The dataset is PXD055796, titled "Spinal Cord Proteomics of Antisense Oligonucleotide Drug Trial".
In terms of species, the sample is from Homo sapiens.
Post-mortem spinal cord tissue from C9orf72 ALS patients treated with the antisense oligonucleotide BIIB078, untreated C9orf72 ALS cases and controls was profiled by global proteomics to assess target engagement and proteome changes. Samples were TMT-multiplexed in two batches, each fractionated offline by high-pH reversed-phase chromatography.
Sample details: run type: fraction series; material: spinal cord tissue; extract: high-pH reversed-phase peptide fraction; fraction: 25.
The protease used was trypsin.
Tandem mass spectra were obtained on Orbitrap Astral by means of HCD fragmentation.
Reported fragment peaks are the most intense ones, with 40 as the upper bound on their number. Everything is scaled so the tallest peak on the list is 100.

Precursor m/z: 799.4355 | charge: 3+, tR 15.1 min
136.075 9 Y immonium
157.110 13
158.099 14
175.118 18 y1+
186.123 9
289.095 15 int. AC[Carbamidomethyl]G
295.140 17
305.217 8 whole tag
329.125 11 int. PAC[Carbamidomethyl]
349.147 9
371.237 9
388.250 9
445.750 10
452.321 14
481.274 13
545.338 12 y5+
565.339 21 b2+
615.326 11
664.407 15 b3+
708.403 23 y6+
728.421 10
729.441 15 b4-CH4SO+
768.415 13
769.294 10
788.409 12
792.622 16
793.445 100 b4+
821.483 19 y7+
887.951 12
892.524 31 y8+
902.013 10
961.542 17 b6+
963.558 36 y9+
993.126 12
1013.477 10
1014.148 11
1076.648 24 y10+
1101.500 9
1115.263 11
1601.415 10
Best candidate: [TMTpro]-M[Oxidation]LVEPAC[Carbamidomethyl]GAALAAIYSGLLR
Est. probability: 0.99
Next best: n/a
Matched intensity: 58%
Cleavages seen: 11 of 19
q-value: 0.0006